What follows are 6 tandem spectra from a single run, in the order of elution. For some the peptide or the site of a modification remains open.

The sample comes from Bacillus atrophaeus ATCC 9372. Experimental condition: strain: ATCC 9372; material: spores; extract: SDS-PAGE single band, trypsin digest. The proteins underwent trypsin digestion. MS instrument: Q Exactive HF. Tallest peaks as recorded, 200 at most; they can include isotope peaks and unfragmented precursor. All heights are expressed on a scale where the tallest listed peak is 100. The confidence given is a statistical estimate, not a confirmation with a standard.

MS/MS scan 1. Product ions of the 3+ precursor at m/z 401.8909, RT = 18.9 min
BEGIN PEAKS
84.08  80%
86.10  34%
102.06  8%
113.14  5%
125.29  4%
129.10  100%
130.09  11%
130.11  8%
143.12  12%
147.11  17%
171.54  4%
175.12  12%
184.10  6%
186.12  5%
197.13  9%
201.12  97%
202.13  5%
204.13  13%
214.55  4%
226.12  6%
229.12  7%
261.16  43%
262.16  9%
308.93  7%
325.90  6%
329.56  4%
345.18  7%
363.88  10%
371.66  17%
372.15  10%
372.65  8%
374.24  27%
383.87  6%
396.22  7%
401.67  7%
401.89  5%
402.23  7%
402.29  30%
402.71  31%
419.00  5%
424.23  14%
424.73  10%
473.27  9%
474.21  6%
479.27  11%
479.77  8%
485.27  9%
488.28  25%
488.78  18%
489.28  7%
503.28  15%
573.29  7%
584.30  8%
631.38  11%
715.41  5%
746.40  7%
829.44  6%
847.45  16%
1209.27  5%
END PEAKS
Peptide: DIKTDKEIGGK
Estimated confidence: almost certain
Organism: Bacillus atrophaeus
Identified fragments:
129.10,y1-H2O+
201.12,a2+
84.08,immonium K-NH3
261.16,y3+
86.10,immonium L/I
374.24,y4+
488.28,y9++
488.78,y9++ 13C
147.11,y1+
847.45,y8+
503.28,y5+
424.23,y8++
204.13,y2+
479.27,y9-H2O++
130.09,y1-NH3+
631.38,y6+
424.73,y8++ 13C
485.27,y5-H2O+
473.27,int(KTDK)
262.16,y3+ 13C
479.77,y9-NH3++
130.11,y1-H2O+ 13C
102.06,immonium E
573.29,b5+
396.22,precursor-NH3+++
489.28,y9++ 13C2
229.12,b2+
345.18,int(KTD)
746.40,y7+
829.44,y8-H2O+
401.89,precursor+++
202.13,a2+ 13C
186.12,y2-H2O+

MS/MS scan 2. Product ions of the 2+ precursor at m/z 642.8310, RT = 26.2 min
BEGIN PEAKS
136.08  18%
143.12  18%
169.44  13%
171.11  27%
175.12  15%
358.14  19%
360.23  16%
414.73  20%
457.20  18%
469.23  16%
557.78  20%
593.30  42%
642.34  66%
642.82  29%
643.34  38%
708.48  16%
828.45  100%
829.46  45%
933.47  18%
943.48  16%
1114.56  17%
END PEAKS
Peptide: VAGNDPEEIGKR
Estimated confidence: almost certain
Organism: Bacillus atrophaeus
Identified fragments:
828.45,y7+
829.46,y7+ 13C
593.30,y11++
642.82,precursor++
171.11,b2+
557.78,y10++
414.73,y7++
358.14,int(AGND)
143.12,a2+
457.20,b5+
1114.56,y10+
943.48,y8+
360.23,y3+
469.23,int(PEEI)
175.12,y1+

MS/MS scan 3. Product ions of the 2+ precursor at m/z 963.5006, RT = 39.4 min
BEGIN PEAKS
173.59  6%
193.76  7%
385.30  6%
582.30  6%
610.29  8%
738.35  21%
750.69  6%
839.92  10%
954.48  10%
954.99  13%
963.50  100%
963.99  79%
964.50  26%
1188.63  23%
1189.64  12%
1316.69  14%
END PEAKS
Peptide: AGTSGVHGAPLGSEESKLTK
Estimated confidence: about even
Identified fragments:
1188.63,y11+
738.35,b9+
1316.69,y13+
954.99,precursor-H2O++ 13C
1189.64,y11+ 13C
954.48,precursor-H2O++
839.92,b18++
610.29,b7+

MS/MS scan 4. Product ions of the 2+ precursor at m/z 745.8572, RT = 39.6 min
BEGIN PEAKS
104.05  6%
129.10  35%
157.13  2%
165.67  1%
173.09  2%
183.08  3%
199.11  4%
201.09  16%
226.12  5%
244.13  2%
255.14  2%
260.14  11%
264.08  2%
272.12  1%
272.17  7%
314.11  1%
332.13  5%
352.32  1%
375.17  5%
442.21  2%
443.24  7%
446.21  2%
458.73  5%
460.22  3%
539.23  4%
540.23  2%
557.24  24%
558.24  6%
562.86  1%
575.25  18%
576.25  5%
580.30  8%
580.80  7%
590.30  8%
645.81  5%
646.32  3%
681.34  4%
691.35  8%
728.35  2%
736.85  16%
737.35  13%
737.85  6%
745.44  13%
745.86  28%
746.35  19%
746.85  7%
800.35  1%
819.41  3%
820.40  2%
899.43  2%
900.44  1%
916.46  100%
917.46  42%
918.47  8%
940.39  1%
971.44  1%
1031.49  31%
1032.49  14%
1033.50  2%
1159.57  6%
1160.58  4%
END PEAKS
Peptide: EAMKDPQTFGNPR
Estimated confidence: almost certain
Organism: Bacillus atrophaeus
Identified fragments:
916.46,y8+
917.46,y8+ 13C
1031.49,y9+
745.86,precursor++
557.24,b5-H2O+
746.35,precursor++ 13C
575.25,b5+
201.09,b2+
736.85,precursor-H2O++
1032.49,y9+ 13C
737.35,precursor-H2O++ 13C
260.14,int(MK)
918.47,y8+ 13C2
580.30,y10++
590.30,y5+
691.35,y6+
580.80,y10++ 13C
746.85,precursor++ 13C2
272.17,y2+
443.24,y4+
104.05,immonium M
1159.57,y10+
558.24,b5-H2O+ 13C
737.85,precursor-H2O++ 13C2
458.73,y8++
375.17,int(MKD)
226.12,int(PQ)
645.81,y11++
332.13,b3+
576.25,b5+ 13C
681.34,y12++
1160.58,y10+ 13C
819.41,y7+
646.32,y11++ 13C
183.08,b2-H2O+
460.22,b4+
1033.50,y9+ 13C2
255.14,y2-NH3+
899.43,y8-NH3+
446.21,int(AMKD)
173.09,a2+
244.13,int(KD)
442.21,b4-H2O+
900.44,y8-NH3+ 13C
800.35,b7+
314.11,b3-H2O+

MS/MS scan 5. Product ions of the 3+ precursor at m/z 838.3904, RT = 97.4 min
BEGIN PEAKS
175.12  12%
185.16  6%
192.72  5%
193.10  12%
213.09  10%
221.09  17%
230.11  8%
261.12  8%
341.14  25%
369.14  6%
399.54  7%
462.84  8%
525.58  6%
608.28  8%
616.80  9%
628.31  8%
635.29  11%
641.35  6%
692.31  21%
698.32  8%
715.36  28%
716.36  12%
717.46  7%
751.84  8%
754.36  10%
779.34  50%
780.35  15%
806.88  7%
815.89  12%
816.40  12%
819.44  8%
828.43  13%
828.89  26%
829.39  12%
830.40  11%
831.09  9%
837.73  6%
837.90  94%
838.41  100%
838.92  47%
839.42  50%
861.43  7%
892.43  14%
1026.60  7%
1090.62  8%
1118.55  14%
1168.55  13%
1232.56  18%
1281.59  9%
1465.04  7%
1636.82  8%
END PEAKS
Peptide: LVGLEGYEEQYPDQLSGGM(+15.99)QQR
Estimated confidence: highly likely
Organism: Bacillus atrophaeus
Identified fragments:
779.34,y7+
341.14,int(PDQ)
692.31,y6+
1232.56,y11+
780.35,y7+ 13C
1118.55,b10+
892.43,y8+
175.12,y1+
635.29,y5+
616.80,y11++
1281.59,b11+
608.28,y11-NH3++
698.32,y12++
628.31,y6-CH4SO+
861.43,b8+
185.16,a2+

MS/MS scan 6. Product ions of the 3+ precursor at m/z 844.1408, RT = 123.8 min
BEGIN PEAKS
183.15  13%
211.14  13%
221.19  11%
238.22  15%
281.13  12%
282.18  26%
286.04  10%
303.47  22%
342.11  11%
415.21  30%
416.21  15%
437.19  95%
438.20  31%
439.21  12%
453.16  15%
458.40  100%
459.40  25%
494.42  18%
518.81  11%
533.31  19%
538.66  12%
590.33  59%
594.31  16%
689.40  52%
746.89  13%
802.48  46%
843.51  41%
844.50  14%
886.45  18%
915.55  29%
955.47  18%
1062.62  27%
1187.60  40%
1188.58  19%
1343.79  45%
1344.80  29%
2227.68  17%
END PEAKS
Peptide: LPFGGGSGGGVSITPIAFLIVGTTGVR
Estimated confidence: highly likely
Organism: Bacillus atrophaeus
Identified fragments:
590.33,y6+
689.40,y7+
802.48,y8+
1343.79,y13+
1187.60,b14+
1344.80,y13+ 13C
915.55,y9+
1062.62,y10+
282.18,int(PIA)
533.31,y5+
955.47,b12-H2O+
886.45,b11+
183.15,a2+
211.14,b2+